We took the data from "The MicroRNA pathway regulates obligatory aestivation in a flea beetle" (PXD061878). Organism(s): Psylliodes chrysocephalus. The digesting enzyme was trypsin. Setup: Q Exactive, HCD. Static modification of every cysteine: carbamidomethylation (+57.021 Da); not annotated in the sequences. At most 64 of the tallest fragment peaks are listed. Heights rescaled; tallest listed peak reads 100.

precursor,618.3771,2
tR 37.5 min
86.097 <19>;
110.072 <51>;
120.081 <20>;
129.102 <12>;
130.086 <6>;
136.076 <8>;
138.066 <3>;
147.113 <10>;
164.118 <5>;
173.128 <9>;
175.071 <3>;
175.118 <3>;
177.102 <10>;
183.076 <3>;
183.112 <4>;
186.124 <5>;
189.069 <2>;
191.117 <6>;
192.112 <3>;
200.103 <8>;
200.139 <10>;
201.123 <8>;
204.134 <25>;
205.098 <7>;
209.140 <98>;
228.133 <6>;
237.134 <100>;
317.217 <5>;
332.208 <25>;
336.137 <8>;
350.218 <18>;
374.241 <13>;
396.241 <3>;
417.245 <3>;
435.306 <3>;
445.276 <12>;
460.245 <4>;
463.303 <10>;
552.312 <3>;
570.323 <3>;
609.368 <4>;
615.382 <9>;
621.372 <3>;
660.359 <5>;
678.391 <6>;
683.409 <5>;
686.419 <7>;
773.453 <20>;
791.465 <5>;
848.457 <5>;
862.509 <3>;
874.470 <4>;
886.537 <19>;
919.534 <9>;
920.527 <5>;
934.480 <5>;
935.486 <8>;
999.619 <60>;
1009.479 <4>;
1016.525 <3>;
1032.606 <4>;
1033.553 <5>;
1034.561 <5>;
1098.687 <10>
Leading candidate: HVLLSAGLAGIGK (prob. 0.99)
Modified residues: none; Molecular formula: C56H98N16O15; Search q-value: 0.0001; Precursor neutral mass: 1234.740 Da
Fragment annotation:
237.134: b_2
209.140: a_2
999.619: y_11
110.072: imm. H
332.208: b_3-18
204.134: y_2
773.453: y_9
886.537: y_10
86.097: imm. L/I
350.218: b_3
374.241: y_4
129.102: y_1-18
445.276: y_5
147.113: y_1
1098.687: y_12
463.303: b_4
173.128: internal-LS-28
919.534: b_10
615.382: y_7
201.123: internal-LS
686.419: y_8
228.133: internal-GIG
130.086: y_1-17
678.391: b_7
317.217: y_3
186.124: y_2-18
1032.606: b_11
609.368: precursor-18^2
183.112: internal-LS-18
862.509: b_9
396.241: b_8^2
435.306: a_4
621.372: b_6